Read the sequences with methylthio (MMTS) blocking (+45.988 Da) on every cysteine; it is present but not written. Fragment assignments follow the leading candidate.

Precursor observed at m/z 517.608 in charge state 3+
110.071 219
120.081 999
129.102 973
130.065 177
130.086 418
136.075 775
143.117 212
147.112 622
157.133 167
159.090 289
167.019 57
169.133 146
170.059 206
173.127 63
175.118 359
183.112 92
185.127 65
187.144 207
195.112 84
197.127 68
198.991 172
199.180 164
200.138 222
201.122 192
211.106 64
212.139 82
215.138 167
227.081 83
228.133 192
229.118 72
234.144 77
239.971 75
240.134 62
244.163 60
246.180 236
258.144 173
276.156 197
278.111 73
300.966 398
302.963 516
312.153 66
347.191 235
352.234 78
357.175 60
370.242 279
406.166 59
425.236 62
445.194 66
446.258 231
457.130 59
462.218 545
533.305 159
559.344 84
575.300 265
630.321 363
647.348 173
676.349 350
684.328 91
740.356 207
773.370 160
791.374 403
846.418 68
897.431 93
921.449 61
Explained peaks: 147.11 [y1 +K]; 276.16 [y2 +E]; 347.19 [y3 +A]; 462.22 [y4 +D]; 575.30 [y5 +I]; 676.35 [y6 +T]; 791.37 [y7 +D]; 370.24 [b3 +KIQ]; 533.31 [b4 +Y]; 647.35 [b5 +N]; 129.10 [y1-H2O]; 130.09 [y1-NH3]; 258.14 [y2-H2O]; 445.19 [y4-NH3]; 773.37 [y7-H2O]; 352.23 [b3-H2O]; 630.32 [b5-NH3]; 136.08 [immonium Y]
Leading candidate: KIQYNLDTIDAEK
ID confidence: firm
Chemical formula: C68H111N17O24; Calculated mass: 1549.7988 Da; Intensity explained: 46%; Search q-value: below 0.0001; Measured neutral mass: 1549.802 Da; Order taken from the database: K1-Q3

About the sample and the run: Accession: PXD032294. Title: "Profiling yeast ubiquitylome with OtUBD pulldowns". Sample organism: Saccharomyces cerevisiae. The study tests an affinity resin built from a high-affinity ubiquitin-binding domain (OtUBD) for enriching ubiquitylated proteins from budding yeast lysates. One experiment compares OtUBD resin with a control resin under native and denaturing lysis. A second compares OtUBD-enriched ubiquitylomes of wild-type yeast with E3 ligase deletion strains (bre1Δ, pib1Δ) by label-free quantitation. The sample: material: whole cell lysate, affinity pulldown eluate; medium: YPD; time: mid-exponential phase. Protein digestion was performed with trypsin. Data acquired on Q Exactive.